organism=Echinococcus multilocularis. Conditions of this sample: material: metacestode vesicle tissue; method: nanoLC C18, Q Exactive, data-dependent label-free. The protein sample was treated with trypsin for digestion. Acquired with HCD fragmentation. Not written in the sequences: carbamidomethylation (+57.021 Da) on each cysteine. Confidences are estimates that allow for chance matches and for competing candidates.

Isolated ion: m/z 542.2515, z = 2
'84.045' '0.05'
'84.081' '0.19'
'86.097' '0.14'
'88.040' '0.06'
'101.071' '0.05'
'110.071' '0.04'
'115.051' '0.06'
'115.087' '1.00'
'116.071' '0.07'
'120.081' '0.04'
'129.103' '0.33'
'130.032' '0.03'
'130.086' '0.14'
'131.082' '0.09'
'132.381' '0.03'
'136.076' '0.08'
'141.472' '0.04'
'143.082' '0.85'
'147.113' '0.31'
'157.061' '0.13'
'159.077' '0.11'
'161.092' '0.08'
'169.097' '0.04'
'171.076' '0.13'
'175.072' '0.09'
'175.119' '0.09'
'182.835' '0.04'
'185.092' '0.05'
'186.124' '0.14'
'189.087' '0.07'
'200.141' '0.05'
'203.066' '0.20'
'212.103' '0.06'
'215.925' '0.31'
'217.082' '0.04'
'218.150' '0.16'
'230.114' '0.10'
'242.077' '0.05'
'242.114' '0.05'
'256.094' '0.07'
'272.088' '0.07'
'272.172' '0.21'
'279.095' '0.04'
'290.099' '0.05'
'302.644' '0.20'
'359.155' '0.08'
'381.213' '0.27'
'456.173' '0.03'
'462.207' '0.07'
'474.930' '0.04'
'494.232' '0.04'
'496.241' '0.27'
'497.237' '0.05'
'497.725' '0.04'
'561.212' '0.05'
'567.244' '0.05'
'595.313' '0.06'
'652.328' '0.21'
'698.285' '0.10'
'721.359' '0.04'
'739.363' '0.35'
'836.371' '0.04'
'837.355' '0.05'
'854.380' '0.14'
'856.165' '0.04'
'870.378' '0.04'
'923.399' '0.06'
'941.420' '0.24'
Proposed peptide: AASDSGVDYAK
Estimated confidence: almost certain
Other candidates: none found
Formula: C45H70N12O19; Calculated monoisotopic mass: 1082.4880 Da; Explained intensity: 66%; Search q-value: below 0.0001; From protein: Tryptophan--tRNA ligase, cytoplasmic (EmuJ_000394100, A0A068XWZ2); Residues: 16-26; Protein's organism: Echinococcus multilocularis; Neutral mass: 1082.488 Da; Residues whose order the peaks leave open: none
Marked peaks:
* 84.081 = imm. K-NH3
* 88.040 = imm. D
* 115.087 = a2+
* 129.103 = y1-H2O+
* 130.086 = y1-NH3+
* 131.082 = int. AS-CO
* 136.076 = imm. Y
* 143.082 = b2+
* 147.113 = y1+
* 159.077 = int. AS
* 175.072 = int. SD-CO
* 200.141 = y2-H2O+
* 203.066 = int. SD
* 212.103 = b3-H2O+
* 218.150 = y2+
* 230.114 = b3+
* 272.088 = int. SDS-H2O
* 290.099 = int. SDS
* 359.155 = int. DSGV
* 381.213 = y3+
* 462.207 = y9-H2O++
* 496.241 = y4+
* 497.725 = y10-H2O++
* 595.313 = y5+
* 652.328 = y6+
* 721.359 = y7-H2O+
* 739.363 = y7+
* 836.371 = y8-H2O+
* 837.355 = y8-NH3+
* 941.420 = y9+